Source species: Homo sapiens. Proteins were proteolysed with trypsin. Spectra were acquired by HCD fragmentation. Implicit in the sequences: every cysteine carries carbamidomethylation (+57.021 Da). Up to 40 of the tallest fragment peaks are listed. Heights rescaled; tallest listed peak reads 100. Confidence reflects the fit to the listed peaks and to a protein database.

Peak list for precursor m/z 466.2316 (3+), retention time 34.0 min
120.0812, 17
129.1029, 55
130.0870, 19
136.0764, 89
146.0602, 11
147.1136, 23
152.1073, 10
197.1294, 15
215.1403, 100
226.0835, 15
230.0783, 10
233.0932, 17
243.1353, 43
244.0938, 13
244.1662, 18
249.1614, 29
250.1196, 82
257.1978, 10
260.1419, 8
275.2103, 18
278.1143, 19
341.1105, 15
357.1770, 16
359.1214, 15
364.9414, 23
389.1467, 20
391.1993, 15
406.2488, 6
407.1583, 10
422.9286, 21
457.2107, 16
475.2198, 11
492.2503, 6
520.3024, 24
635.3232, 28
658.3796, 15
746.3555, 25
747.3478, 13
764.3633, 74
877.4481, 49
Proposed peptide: LENYIQ(deam)DNMKK, probability 98%
Modified residues: deamidation on Q6
Formula: C60H97N15O21S
Monoisotopic mass: 1395.6704 Da
Error: +1.8 ppm
Explained intensity: 76%
Cleavages seen: 8 of 10
From protein: Angiopoietin-2 (ANGPT2, O15123)
Residues: 97-107
Taxon: Homo sapiens
Measured neutral mass: 1395.673 Da
Peak labels: a2 (215.1403), Y immonium (136.0764), int. NY-CO (250.1196), y6 (764.3633), y1-H2O (129.1029), y7 (877.4481), b2 (243.1353), y5 (635.3232), y6-H2O (746.3555), y1 (147.1136), int. ENY-H2O (389.1467), int. NY (278.1143), y1-NH3 (130.0870), y2 (275.2103), b3 (357.1770), int. EN-H2O (226.0835), int. NYI (391.1993), int. Q(deam)DN (359.1214), y6-NH3 (747.3478), int. EN (244.0938), int. DN (230.0783), int. ENY (407.1583), y2-H2O (257.1978), int. MK (260.1419), y3 (406.2488)